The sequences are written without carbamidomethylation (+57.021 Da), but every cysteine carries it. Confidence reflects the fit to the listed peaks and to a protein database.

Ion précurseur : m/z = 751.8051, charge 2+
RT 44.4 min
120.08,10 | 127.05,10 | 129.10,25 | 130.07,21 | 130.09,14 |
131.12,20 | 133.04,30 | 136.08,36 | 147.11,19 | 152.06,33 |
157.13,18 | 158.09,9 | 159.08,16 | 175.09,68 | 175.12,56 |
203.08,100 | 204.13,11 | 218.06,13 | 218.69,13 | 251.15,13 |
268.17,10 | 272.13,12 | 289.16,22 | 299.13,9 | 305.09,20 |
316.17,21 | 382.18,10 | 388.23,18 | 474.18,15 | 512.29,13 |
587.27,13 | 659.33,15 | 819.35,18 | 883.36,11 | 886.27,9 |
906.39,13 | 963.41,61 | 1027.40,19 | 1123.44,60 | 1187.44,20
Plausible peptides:
1. MAICGSCGM[Oxidation]MVNR, moderate
2. MAICGSCGMM[Oxidation]VNR, very weak
Positional isomers that this scan does not fully resolve.
Source protein: Succinate dehydrogenase iron-sulfur subunit (frdB, B4EWY6)
Protein's organism: Proteus mirabilis
Annotated peaks for the leading candidate:
120.08,10 (?) | 127.05,10 (?) | 129.10,25 (?) | 130.07,21 (?) | 130.09,14 (?) |
131.12,20 (?) | 133.04,30 (imm. C(cam)) | 136.08,36 (?) | 147.11,19 (?) | 152.06,33 (?) |
157.13,18 (?) | 158.09,9 (y1-NH3) | 159.08,16 (?) | 175.09,68 (a2) | 175.12,56 (y1) |
203.08,100 (b2) | 204.13,11 (?) | 218.06,13 (?) | 218.69,13 (?) | 251.15,13 (?) |
268.17,10 (?) | 272.13,12 (y2-NH3) | 289.16,22 (y2) | 299.13,9 (?) | 305.09,20 (internal CGS) |
316.17,21 (b3) | 382.18,10 (?) | 388.23,18 (y3) | 474.18,15 (?) | 512.29,13 (?) |
587.27,13 (?) | 659.33,15 (?) | 819.35,18 (y7-CH4SO) | 883.36,11 (y7) | 886.27,9 (?) |
906.39,13 (y8-CH4SO) | 963.41,61 (y9-CH4SO) | 1027.40,19 (y9) | 1123.44,60 (y10-CH4SO) | 1187.44,20 (y10)

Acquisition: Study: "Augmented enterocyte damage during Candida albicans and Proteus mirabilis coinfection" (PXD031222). Species listed for the study: Candida albicans and Proteus mirabilis HI4320. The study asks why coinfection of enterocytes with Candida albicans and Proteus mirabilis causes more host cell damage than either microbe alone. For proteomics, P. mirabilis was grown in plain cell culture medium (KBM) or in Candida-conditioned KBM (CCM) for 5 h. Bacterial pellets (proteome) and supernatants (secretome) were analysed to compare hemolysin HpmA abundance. Sample conditions: strain: HI4320; medium: KBM cell culture medium; treatment: none (unconditioned medium); time: 5 h. Proteolysis was carried out with trypsin. Spectra from Q Exactive HF.